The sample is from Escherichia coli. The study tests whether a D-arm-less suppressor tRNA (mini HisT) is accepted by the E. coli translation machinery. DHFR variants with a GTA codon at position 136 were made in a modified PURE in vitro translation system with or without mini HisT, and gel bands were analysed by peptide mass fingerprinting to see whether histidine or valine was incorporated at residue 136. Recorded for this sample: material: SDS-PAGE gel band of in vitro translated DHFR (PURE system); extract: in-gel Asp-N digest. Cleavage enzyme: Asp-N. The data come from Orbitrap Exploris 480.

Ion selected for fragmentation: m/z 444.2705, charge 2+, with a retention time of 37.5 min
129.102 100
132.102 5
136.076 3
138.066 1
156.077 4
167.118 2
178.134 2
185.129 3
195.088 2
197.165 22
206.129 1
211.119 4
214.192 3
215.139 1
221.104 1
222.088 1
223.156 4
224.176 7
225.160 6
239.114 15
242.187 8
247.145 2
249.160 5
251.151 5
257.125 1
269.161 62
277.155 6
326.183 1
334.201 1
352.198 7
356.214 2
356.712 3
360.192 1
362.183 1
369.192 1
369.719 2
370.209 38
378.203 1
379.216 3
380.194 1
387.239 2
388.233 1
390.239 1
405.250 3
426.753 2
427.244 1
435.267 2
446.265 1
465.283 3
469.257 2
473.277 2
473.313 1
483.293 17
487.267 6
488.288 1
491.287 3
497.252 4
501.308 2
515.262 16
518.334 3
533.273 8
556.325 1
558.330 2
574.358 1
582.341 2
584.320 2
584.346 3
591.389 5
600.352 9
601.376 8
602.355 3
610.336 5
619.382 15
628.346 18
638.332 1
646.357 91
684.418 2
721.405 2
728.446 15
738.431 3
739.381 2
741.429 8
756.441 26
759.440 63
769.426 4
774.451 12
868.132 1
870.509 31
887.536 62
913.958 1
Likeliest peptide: KLYLTHI
Probability: 0.99
Next best: none found
Modified residues: none; Elemental formula: C43H70N10O10; Share of listed intensity explained: 67%; Backbone bonds with an ion: 6 of 6; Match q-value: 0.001; Source protein: Dihydrofolate reductase (folA, P0ABQ4); Taxon: Escherichia coli; Cleavage: one end was not made by the enzyme; Order not shown by the fragments: none
Peak labels: 132.102 [y1] | 269.161 [y2] | 370.209 [y3] | 483.293 [y4] | 646.357 [y5] | 759.440 [y6] | 242.187 [b2] | 405.250 [b3] | 518.334 [b4] | 619.382 [b5] | 756.441 [b6] | 251.151 [y2-H2O] | 352.198 [y3-H2O] | 465.283 [y4-H2O] | 628.346 [y5-H2O] | 741.429 [y6-H2O] | 224.176 [b2-H2O] | 225.160 [b2-NH3] | 387.239 [b3-H2O] | 501.308 [b4-NH3] | 601.376 [b5-H2O] | 602.355 [b5-NH3] | 738.431 [b6-H2O] | 369.719 [b6-H2O++] | 214.192 [a2] | 591.389 [a5] | 728.446 [a6] | 435.267 [parent-H2O++] | 887.536 [parent] | 211.119 [TH-CO internal] | 215.139 [LT internal] | 221.104 [TH-H2O internal] | 239.114 [TH internal] | 249.160 [LY-CO internal] | 277.155 [LY internal] | 360.192 [YLT-H2O internal] | 378.203 [YLT internal] | 390.239 [LYL internal] | 491.287 [LYLT internal] | 515.262 [YLTH internal] | 136.076 [imm Y]